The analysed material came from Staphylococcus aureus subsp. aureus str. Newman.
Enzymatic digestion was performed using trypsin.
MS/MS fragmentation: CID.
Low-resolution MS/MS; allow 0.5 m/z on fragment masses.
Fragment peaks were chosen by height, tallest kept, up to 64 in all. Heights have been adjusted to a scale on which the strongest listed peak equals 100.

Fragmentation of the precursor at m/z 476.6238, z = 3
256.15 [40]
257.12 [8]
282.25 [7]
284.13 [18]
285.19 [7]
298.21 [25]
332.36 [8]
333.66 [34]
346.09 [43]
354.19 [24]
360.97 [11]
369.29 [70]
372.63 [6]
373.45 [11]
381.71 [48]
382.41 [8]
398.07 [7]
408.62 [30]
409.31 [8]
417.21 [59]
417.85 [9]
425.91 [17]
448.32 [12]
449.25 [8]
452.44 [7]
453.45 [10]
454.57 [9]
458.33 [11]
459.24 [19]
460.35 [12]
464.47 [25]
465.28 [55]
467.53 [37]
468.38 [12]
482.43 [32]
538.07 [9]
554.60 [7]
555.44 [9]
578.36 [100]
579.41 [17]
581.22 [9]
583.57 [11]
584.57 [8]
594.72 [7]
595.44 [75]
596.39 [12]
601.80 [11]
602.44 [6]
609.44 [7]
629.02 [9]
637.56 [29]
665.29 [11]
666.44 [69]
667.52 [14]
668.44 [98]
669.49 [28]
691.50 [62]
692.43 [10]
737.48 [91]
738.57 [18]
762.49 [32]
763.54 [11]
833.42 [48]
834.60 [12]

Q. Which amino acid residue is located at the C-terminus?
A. Residue: lysine (K).

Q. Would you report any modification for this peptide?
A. Yes. Modification list: a heavy SILAC label on K1 and a heavy SILAC label on K13.

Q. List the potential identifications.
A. K[Label:13C(6)15N(2)]VDNLLAAIQQAK[Label:13C(6)15N(2)] (very high)

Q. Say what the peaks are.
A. 354.19 y3; 595.44 y5; 298.21 y5^2+; 666.44 y6; 333.66 y6^2+; 737.48 y7; 369.29 y7^2+; 425.91 y8^2+; 465.28 b4; 578.36 b5; 691.50 b6; 346.09 b6^2+; 762.49 b7; 381.71 b7^2+; 417.21 b8^2+; 538.07 b10^2+; 601.80 b11^2+; 482.43 y9^2+ or y4; 637.56 b12^2+ or y12-18^2+; 579.41 b5 isotope; 596.39 y5 isotope; 667.52 y6 isotope; 692.43 b6 isotope; 738.57 y7 isotope; 763.54 b7 isotope